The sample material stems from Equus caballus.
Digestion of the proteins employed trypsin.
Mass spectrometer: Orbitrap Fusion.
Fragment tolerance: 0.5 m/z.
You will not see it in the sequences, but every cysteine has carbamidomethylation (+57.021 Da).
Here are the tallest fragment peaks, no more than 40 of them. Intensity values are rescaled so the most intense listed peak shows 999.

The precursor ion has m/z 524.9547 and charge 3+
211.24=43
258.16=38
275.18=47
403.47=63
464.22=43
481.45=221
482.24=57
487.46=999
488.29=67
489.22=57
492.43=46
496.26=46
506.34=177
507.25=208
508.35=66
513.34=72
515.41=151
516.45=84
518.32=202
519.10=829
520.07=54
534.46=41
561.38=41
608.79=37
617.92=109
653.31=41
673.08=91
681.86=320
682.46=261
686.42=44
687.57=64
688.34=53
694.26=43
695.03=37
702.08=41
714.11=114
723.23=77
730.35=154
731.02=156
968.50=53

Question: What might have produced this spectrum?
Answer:
1. LPGALSNLSDLHAHK [99%]

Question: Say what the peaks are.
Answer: 492.43 (y4) | 561.38 (y10^2) | 617.92 (y11^2) | 681.86 (y13^2) | 730.35 (y14^2) | 487.46 (y14^3) | 211.24 (b2) | 968.50 (b10) | 714.11 (b14^2) | 673.08 (y13-H2O^2) | 481.45 (y14-H2O^3) | 519.10 (prec-H2O^3)

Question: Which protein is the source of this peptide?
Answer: Hemoglobin subunit alpha (HBA, P01958), residues 77 to 91 (not unique: other genes encoding it, 3).